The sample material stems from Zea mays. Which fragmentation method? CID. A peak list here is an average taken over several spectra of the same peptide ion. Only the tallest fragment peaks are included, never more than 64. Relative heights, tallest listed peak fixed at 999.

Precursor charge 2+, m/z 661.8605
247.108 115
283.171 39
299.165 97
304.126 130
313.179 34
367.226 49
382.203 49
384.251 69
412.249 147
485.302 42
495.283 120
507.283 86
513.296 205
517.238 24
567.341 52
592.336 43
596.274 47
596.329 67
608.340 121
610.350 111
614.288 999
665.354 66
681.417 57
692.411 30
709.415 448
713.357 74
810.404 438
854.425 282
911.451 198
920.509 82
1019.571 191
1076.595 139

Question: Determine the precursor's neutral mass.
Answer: 1321.706 Da, i.e. (m/z − 1.00728) × 2.

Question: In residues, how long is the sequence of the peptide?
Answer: Number of residues: 15.

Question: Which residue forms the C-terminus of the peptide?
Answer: Methionine [M].

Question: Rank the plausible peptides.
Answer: VAGAITPVPGGVGPM
Posterior probability: 99%

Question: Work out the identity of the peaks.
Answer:
247.11  y2
299.17  b4
304.13  y3
313.18  int. AGAI
384.25  a5
412.25  b5
485.30  a6
495.28  b6-H2O
507.28  int. PVPGGV
513.30  b6
517.24  y6
592.34  b7-H2O
610.35  b7
614.29  y7
681.42  a8
709.42  b8
713.36  y8
810.40  y9
911.45  y10
920.51  b11
1019.57  b12
1076.60  b13

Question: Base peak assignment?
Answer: Ion: y7. m/z: 614.288. Corresponds to the last 7 residues (PGGVGPM), charge 1+.

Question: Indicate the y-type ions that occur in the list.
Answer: y2, y3, y6, y7, y8, y9 and y10.

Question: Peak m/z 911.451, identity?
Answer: m/z 911.451, ion y10, the last 10 residues (TPVPGGVGPM), charge 1+.

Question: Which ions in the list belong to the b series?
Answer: b4, b5, b6, b7, b8, b11, b12 and b13.